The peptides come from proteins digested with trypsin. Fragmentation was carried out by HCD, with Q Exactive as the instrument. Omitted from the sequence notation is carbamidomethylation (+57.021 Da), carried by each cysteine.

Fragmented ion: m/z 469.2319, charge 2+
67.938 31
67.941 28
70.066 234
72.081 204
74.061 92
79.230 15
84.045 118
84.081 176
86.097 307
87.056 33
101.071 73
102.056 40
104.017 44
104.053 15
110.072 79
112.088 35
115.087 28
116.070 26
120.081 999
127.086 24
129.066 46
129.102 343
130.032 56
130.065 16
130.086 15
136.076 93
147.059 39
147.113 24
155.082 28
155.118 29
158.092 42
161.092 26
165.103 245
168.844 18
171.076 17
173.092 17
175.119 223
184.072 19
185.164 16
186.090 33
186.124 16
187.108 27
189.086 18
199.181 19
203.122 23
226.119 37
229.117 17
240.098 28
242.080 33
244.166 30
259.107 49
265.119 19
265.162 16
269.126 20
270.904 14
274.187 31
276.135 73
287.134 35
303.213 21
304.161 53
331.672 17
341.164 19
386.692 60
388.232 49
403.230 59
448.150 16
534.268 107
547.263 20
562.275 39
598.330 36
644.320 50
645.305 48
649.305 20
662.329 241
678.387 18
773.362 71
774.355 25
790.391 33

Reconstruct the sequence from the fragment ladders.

The uncharged mass of the precursor at m/z 469.2319 (2+) is 936.449 Da.

Reading the y ions from the C-terminus, with water plus a proton (19.018) as the start:
y1 175.119: +156.101 = R
y2 304.161: +129.042 = E
y3 403.230: +99.069 = V
y4 534.268: +131.038 = M
y5 662.329: +128.061 = Q
y6 790.391: +128.062 = Q
Gap from the last y ion to MH+: 147.07 = F

Calculated mass 936.449 Da; matched peptide FQQMVER.

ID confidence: secure
Interpreted peaks: 175.119 is y1; 304.161 is y2; 403.230 is y3; 534.268 is y4; 662.329 is y5; 331.672 is y5++; 790.391 is y6; 276.135 is b2; 158.092 is y1-NH3; 287.134 is y2-NH3; 644.320 is y5-H2O; 645.305 is y5-NH3; 773.362 is y6-NH3; 386.692 is y6-H2O++; 259.107 is b2-NH3; 229.117 is int. VE; 72.081 is immonium V; 84.045 is immonium E-H2O; 101.071 is immonium Q; 102.056 is immonium E; 104.053 is immonium M; 112.088 is immonium R-NH3; 120.081 is immonium F